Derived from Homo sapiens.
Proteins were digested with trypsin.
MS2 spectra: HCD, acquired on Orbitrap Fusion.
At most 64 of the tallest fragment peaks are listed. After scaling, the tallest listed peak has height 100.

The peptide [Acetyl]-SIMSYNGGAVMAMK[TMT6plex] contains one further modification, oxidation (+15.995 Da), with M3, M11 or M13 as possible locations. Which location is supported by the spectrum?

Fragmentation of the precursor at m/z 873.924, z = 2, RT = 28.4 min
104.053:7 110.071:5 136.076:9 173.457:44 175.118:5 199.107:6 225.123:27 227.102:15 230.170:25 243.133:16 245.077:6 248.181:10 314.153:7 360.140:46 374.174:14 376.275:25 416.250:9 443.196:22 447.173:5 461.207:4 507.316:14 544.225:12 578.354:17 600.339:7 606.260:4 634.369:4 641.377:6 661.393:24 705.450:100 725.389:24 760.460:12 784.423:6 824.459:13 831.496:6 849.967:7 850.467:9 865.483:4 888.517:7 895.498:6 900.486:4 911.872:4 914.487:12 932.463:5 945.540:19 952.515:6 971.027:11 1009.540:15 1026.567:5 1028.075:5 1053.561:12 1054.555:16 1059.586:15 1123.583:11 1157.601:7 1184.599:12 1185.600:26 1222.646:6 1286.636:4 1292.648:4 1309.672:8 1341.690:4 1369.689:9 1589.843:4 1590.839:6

y2 at 507.316 and y3 at 578.354 will fit M11 but will not fit M13. A fit to b3 at 374.174, y4 at 725.389 and y8 at 1009.540 is obtained with M11 and not with M3. Site assignment: M11 ([Acetyl]-SIMSYNGGAVM[Oxidation]AMK[TMT6plex]).

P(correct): 99%
Explained peaks: 104.05 = imm M, 136.08 = imm Y, 225.12 = b2-H2O, 230.17 = tag ion, 243.13 = b2, 374.17 = b3, 376.28 = y1, 443.20 = b4-H2O, 461.21 = b4, 507.32 = y2, 578.35 = y3, 606.26 = b5-H2O, 661.39 = y4-CH4SO, 725.39 = y4, 760.46 = y5-CH4SO, 824.46 = y5, 831.50 = y6-CH4SO, 888.52 = y7-CH4SO, 895.50 = y6, 945.54 = y8-CH4SO, 952.52 = y7, 1009.54 = y8, 1059.59 = y9-CH4SO, 1123.58 = y9, 1222.65 = y10-CH4SO, 1286.64 = y10, 1309.67 = y11-CH4SO